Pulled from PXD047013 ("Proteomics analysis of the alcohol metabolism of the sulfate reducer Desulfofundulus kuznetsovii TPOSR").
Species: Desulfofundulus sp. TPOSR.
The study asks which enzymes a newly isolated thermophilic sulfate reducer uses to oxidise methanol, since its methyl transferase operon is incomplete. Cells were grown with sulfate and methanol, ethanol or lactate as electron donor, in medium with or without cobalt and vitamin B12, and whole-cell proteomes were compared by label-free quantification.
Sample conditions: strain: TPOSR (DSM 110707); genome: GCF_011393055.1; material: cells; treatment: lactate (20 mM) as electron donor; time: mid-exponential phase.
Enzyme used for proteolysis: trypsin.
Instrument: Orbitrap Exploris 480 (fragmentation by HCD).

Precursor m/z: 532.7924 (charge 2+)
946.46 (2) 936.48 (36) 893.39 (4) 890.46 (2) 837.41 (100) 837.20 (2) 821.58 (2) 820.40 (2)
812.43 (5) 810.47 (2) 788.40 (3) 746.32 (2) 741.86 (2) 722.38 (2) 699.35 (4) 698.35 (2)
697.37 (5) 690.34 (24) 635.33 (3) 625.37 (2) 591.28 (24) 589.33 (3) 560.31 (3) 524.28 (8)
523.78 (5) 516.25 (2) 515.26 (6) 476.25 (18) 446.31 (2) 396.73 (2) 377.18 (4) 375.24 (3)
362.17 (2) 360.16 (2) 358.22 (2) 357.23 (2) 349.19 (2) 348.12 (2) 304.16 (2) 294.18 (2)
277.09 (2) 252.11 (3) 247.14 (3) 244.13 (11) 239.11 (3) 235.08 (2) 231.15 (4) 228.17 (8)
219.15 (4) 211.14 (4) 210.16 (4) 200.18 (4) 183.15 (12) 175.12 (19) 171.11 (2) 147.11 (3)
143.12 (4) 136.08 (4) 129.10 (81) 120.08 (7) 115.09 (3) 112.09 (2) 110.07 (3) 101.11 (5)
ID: KVFVDVSDR
Est. probability: 99%
Mods: none | Formula: C47H77N13O15 | Theoretical neutral mass: 1063.5662 Da | Mass error: +3.8 ppm | Cleavages seen: 7 of 8 | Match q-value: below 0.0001 | Protein match: ATP-dependent 6-phosphofructokinase (pfkA, A0A1M6DFJ2) | Protein positions: 94-102 | Order not fixed by the main ion series: S7-D8
Assigned peaks: 101.11 a1, 112.09 imm(R-NH3), 120.08 imm(F), 175.12 y1, 200.18 a2, 210.16 b2-H2O, 211.14 b2-NH3, 219.15 VF-CO internal, 228.17 b2, 247.14 VF internal, 357.23 b3-H2O, 358.22 b3-NH3, 360.16 y3-NH3, 362.17 FVD internal, 375.24 b3, 377.18 y3, 476.25 y4, 524.28 p-NH3++, 591.28 y5, 690.34 y6, 837.41 y7, 890.46 b8, 936.48 y8